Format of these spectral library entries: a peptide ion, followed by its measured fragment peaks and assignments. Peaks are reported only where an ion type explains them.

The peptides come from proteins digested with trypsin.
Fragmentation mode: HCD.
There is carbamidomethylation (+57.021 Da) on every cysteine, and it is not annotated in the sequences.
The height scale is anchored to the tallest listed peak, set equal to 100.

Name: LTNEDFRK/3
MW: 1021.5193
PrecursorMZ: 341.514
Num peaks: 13
102.056 19 imm E
120.081 42 imm F
129.103 100 y1-H2O
130.087 31 y1-NH3
147.113 38 y1
187.145 18 a2
303.214 8 y2
450.283 77 y3
565.309 40 y4
676.343 15 y5-H2O
694.352 47 y5
791.370 15 y6-NH3
808.391 16 y6
Confidence in the match: almost certain, 99%

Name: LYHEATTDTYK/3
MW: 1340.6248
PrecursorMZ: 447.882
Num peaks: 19
110.072 65 imm H
129.103 76 y1-H2O
130.087 49 y1-NH3
136.076 100 imm Y
147.113 66 y1
249.160 16 a2
267.109 23 HE internal
273.135 14 YH-CO internal
301.130 73 YH internal
310.177 34 y2
411.224 28 y3
414.214 19 b3
430.173 32 YHE internal
526.251 30 y4
543.255 16 b4
627.299 28 y5
728.347 14 y6
799.384 14 y7
928.427 21 y8
Confidence in the match: almost certain, 99%

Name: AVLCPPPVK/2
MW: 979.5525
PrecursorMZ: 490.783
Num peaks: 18
129.103 27 y1-H2O
130.087 14 y1-NH3
133.043 9 imm C(cam)
143.118 54 a2
147.113 23 y1
169.134 5 PV-CO internal
171.113 36 b2
195.113 5 PP internal
197.129 7 PV internal
246.128 7 LC-CO internal
274.122 15 LC internal
284.197 6 b3
343.235 15 y3
440.287 49 y4
537.340 100 y5
680.343 6 y6-NH3
697.371 21 y6
810.456 14 y7
Confidence in the match: almost certain, 99%

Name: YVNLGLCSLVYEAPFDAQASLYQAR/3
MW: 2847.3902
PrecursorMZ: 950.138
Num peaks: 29
120.081 34 imm F
136.076 100 imm Y
175.119 41 y1
201.124 13 SL internal
235.145 23 a2
245.129 17 b2-H2O
246.157 16 y2
263.139 18 b2
293.114 30 YE internal
360.156 61 b3-NH3
374.216 22 y3
377.182 20 b3
431.194 33 APFD internal
537.280 46 y4
559.252 19 PFDAQ internal
630.288 14 PFDAQA internal
650.363 18 y5
683.843 21 y12++
737.396 73 y6
808.433 70 y7
936.491 48 y8
1003.493 12 b9-NH3
1007.530 56 y9
1119.588 17 b10
1122.558 43 y10
1269.621 16 y11
1270.627 16 y11 iso1
1366.677 88 y12
1437.708 14 y13
Confidence in the match: almost certain, 99%